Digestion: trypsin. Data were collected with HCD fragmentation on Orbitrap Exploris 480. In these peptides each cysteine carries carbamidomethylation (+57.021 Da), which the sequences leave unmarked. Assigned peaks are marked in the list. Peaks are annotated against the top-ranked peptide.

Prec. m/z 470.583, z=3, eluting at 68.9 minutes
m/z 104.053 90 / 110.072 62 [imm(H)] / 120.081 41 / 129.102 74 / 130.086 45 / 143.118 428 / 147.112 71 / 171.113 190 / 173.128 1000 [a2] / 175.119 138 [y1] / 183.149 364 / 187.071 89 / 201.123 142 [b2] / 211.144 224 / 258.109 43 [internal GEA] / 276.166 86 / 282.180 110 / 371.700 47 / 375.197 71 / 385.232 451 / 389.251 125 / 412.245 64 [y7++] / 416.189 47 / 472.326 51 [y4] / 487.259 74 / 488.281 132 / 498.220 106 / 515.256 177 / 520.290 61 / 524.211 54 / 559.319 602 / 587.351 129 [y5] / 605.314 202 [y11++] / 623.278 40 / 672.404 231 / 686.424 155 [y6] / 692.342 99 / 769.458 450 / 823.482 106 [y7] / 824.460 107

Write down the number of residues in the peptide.
Residue count: 13.

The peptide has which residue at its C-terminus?
R = arginine.

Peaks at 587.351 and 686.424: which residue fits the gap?
The gap equals 99.073 and corresponds to valine (V), which has a residue mass of 99.068.

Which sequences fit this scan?
  SLGEAEHVDILAR (prob. 0.99)
Probable second peptide in the scan: AVPLALAER/2 at m/z 470.28, with b2 at 171.113 | y3 at 375.197 | y4 at 488.281 | y5 at 559.319 | y6 at 672.404 | y7 at 769.458